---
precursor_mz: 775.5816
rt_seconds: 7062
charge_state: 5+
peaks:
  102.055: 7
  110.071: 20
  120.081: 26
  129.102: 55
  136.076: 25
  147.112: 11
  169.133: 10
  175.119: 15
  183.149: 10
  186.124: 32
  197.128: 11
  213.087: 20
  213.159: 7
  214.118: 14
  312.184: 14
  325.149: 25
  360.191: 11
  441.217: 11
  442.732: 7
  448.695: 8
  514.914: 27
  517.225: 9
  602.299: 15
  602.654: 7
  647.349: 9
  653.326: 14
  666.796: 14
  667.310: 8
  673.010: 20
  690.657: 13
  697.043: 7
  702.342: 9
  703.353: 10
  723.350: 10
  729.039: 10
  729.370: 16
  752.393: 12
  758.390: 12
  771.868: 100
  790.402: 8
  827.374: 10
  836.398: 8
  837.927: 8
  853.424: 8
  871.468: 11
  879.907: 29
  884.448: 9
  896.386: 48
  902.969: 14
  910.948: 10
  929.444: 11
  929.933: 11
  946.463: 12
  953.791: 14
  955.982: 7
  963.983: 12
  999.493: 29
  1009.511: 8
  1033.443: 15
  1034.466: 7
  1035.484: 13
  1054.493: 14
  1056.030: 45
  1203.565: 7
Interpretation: (+27.99)-EGKPVYISLPHFLHASPDVSEPIEGLHPNEDEHR
Confidence: 20%
Other contenders: EGK(+27.99)PVYISLPHFLHASPDVSEPIEGLHPNEDEHR, 15%; another sequence or form, 65%
Observed mass: 3872.872 Da
Peak assignments for the first candidate: 771.868 = y13(2+); 896.386 = y7; 186.124 = internal-GK; 879.907 = y15(2+); 514.914 = y13(3+); 120.081 = imm F; 136.076 = imm Y; 325.149 = b3-H2O; 213.087 = internal-PD; 673.010 = b18(3+); 110.071 = imm H; 175.119 = y1; 1033.443 = y8; 902.969 = b16(2+); 666.796 = y11(2+); 953.791 = y25(3+); 690.657 = y18(3+); 1035.484 = y18(2+); 929.444 = y16(2+); 197.128 = internal-PV; 360.191 = internal-PVY; 441.217 = y3; 723.350 = y12(2+); 827.374 = y14-H2O(2+); 169.133 = internal-PV-CO; 647.349 = internal-PIEGLH; 702.342 = b6; 884.448 = b8-H2O; 517.225 = y8(2+); 448.695 = y7(2+); 836.398 = y14(2+); 102.055 = imm E; 1203.565 = y10; 442.732 = b8-H2O(2+)

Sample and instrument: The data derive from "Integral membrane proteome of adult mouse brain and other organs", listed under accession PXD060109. Sample from Mus musculus. Sample details: genotype: wild type; material: spleen; extract: integral membrane fraction (carbonate-extracted); time: adult. The digest was prepared with trypsin.